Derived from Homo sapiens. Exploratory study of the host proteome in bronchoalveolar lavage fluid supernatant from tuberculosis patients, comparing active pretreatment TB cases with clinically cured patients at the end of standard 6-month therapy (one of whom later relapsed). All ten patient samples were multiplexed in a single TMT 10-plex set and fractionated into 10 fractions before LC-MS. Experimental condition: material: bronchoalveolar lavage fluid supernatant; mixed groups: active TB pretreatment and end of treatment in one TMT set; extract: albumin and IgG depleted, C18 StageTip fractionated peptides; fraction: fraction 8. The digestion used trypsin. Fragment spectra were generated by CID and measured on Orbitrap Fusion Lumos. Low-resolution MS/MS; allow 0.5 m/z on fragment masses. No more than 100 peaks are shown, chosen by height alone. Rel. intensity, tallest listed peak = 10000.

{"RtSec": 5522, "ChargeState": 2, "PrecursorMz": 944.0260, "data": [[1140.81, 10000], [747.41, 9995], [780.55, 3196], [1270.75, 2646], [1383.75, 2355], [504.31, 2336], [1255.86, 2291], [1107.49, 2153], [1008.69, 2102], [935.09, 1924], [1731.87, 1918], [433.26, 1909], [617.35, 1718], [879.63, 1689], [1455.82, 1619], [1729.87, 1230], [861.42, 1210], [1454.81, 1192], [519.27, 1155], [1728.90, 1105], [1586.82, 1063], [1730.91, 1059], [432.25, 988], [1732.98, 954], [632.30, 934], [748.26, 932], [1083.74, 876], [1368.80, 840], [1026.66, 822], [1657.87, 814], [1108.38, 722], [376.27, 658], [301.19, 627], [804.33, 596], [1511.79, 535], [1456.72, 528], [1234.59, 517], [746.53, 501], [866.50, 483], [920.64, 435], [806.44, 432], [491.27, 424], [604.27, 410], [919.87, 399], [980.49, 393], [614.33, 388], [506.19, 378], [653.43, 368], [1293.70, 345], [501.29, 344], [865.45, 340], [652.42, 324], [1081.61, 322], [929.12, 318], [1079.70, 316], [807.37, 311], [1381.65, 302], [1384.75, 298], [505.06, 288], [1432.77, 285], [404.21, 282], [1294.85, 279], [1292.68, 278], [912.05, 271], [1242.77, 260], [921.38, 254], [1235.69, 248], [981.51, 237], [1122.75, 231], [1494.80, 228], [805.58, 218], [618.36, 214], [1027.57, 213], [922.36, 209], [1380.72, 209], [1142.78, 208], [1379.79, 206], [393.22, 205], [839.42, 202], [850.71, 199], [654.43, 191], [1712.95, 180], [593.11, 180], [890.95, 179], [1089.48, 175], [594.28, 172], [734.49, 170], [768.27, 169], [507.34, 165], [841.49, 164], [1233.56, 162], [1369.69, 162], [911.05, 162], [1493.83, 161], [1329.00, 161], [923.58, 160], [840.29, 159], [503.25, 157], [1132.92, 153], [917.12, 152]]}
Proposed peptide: (+229.16)-AMSLDGGFVYIAGK(+229.16)
Confidence: confident, 99%
Theoretical neutral mass: 1886.0378 Da | Mass error: -0.2 ppm | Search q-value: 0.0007 | Species: Homo sapiens | Termini: one end was not made by the enzyme
Ions assigned: 1140.81 -> y9, 747.41 -> b5, 780.55 -> y5, 1270.75 -> b10, 1383.75 -> b11, 504.31 -> y3, 1255.86 -> y10, 1107.49 -> b9, 1008.69 -> b8 or y7-H2O, 935.09 -> precursor-H2O++, 433.26 -> y2, 617.35 -> y4, 879.63 -> y6, 1455.82 -> y12, 861.42 -> b7, 1454.81 -> b12, 519.27 -> b3, 1586.82 -> y13, 432.25 -> b2, 632.30 -> b4, 748.26 -> b5 M+1, 1083.74 -> y8, 1368.80 -> y11, 1026.66 -> y7, 1108.38 -> b9 M+1, 376.27 -> y1, 301.19 -> b1, 804.33 -> b6, 1511.79 -> b13, 1456.72 -> y12 M+1, 491.27 -> a3, 604.27 -> a4, 980.49 -> a8, 614.33 -> b4-H2O, 501.29 -> b3-H2O, 1384.75 -> b11 M+1, 404.21 -> a2, 1122.75 -> y9-H2O, 618.36 -> y4 M+1, 1027.57 -> y7 M+1, 1369.69 -> y11 M+1, 1493.83 -> b13-H2O